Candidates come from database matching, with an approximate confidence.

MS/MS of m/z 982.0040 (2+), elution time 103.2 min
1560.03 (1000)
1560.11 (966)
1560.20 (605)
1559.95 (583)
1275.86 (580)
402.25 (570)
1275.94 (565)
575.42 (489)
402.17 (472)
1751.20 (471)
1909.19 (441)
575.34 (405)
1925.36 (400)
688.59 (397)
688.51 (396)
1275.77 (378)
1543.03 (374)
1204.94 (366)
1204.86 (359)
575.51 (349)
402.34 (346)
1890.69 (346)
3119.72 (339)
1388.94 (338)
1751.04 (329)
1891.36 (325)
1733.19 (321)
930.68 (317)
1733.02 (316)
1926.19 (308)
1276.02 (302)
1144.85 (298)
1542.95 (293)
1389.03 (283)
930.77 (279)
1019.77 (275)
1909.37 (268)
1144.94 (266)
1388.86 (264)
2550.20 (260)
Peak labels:
y5+ 575.42
y6+ 688.59
y8+ 930.68
y10+ 1144.85
y15+ 1751.20
b11+ 1275.86
b12+ 1388.94
What it could be:
1. VISENM[Oxidation]ETLELLAESLR, probability 0.90
PTMs: oxidation on M6; Chemical formula: C83H143N21O31S; Monoisotopic mass: 1961.9980 Da; Matched intensity: 18%; Cleavages seen: 5 of 16; From protein: ATP-dependent zinc metalloprotease FtsH (ftsH, A0AAE2EIY8); Stretches of unproven order: V1-I2, S3-E7, T8-L9, E10-L11, A13-R17

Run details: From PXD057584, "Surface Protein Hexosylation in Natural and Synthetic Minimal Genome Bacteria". The study covers Mycoplasmoides genitalium G37 and Mycoplasma mycoides subsp. capri str. GM12. The sample: strain: JCVI-Syn3A; material: membrane-enriched cell fraction; genotype: synthetic minimal genome; medium: SP4 medium with 3 mg/mL maltose; time: stationary phase; extract: trypsin/Lys-C digest, C18 cleanup. Digested with trypsin. Tandem mass spectra were obtained on LTQ Orbitrap Velos Pro. Fragment masses are of low resolution, good to about 0.5 m/z.